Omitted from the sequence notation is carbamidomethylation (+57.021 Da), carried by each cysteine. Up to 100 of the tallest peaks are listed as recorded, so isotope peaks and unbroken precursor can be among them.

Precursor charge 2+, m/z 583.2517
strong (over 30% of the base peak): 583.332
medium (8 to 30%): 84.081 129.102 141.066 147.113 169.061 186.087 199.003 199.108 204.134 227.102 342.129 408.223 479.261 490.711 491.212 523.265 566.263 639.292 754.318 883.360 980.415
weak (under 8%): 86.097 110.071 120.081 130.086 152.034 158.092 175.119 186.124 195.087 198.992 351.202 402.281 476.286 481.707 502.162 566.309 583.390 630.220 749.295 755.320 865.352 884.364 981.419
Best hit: ANPEDCAGFGK (almost certain, 99%)
Formula: C48H72N14O18S | Calculated mass: 1164.4870 Da | Precursor error: +1.6 ppm | Bond coverage: 9 of 10 | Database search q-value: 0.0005 | Species: Rattus norvegicus | Neutral mass: 1164.489 Da | Specificity: one end was not made by the enzyme
Interpreted peaks: y9++ at 490.711, y7+ at 754.318, y8+ at 883.360, y9+ at 980.415, int. PE-CO at 199.108, b2+ at 186.087, b2-NH3+ at 169.061, y1-H2O+ at 129.102, int. PED at 342.129, int. PE at 227.102, y6+ at 639.292, y2+ at 204.134, y4+ at 408.223, imm K-NH3 at 84.081, y5+ at 479.261, y9++ M+1 at 491.212, y1+ at 147.113, y3+ at 351.202, y7+ M+1 at 755.320, imm F at 120.081, y8+ M+1 at 884.364, y1-NH3+ at 130.086, y9+ M+1 at 981.419, y8-H2O+ at 865.352, int. PEDC at 502.162, a2+ at 158.092, y9-H2O++ at 481.707, y2-H2O+ at 186.124, int. PEDCAG at 630.220

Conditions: Taxonomy: Rattus norvegicus. Recorded for this sample: method: nanoLC-MS/MS, data-dependent acquisition, label-free. The protease here was trypsin.